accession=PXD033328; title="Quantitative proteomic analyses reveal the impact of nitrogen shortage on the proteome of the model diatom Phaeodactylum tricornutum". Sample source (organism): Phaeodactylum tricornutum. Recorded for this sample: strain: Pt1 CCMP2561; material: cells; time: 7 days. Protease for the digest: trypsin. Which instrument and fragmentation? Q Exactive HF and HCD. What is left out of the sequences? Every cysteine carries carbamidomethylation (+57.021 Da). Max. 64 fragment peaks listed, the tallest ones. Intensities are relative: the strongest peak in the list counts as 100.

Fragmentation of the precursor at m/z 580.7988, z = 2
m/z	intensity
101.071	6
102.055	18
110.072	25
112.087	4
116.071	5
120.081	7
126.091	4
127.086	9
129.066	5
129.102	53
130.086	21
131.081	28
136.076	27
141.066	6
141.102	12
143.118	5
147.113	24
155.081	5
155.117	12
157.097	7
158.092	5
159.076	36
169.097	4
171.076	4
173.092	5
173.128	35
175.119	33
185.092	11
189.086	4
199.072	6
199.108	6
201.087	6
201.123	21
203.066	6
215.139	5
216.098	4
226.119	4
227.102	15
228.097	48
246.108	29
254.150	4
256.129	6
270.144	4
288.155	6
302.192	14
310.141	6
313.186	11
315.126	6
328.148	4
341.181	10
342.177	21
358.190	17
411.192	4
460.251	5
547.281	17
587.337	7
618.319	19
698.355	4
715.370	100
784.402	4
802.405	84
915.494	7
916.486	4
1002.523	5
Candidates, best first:
1. SASISPASTPSR (0.99)
Modified residues: none
Formula: C47H81N15O19
Calculated monoisotopic mass: 1159.5833 Da
Error: -0.2 ppm
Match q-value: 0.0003
Protein's organism: Phaeodactylum tricornutum
Observed mass: 1159.583 Da
Labelled peaks:
101.071	6	unassigned
102.055	18	unassigned
110.072	25	unassigned
112.087	4	imm. R-NH3
116.071	5	unassigned
120.081	7	unassigned
126.091	4	unassigned
127.086	9	unassigned
129.066	5	unassigned
129.102	53	unassigned
130.086	21	unassigned
131.081	28	a2
136.076	27	unassigned
141.066	6	b2-H2O
141.102	12	internal-PA-CO
143.118	5	unassigned
147.113	24	unassigned
155.081	5	unassigned
155.117	12	unassigned
157.097	7	internal-SP-CO
158.092	5	y1-NH3
159.076	36	b2
169.097	4	internal-PA
171.076	4	internal-ST-H2O
173.092	5	unassigned
173.128	35	internal-SI-CO
175.119	33	y1
185.092	11	internal-SP
189.086	4	internal-ST
199.072	6	unassigned
199.108	6	internal-TP
201.087	6	unassigned
201.123	21	internal-SI
203.066	6	unassigned
215.139	5	unassigned
216.098	4	unassigned
226.119	4	unassigned
227.102	15	unassigned
228.097	48	b3-H2O
246.108	29	b3
254.150	4	unassigned
256.129	6	internal-SPA
270.144	4	internal-SIS-H2O
288.155	6	internal-SIS
302.192	14	unassigned
310.141	6	unassigned
313.186	11	unassigned
315.126	6	unassigned
328.148	4	unassigned
341.181	10	b4-H2O
342.177	21	y3-NH3
358.190	17	y7²⁺
411.192	4	unassigned
460.251	5	y4
547.281	17	y5
587.337	7	unassigned
618.319	19	y6
698.355	4	y7-NH3
715.370	100	y7
784.402	4	y8-H2O
802.405	84	b9
915.494	7	y9
916.486	4	unassigned
1002.523	5	y10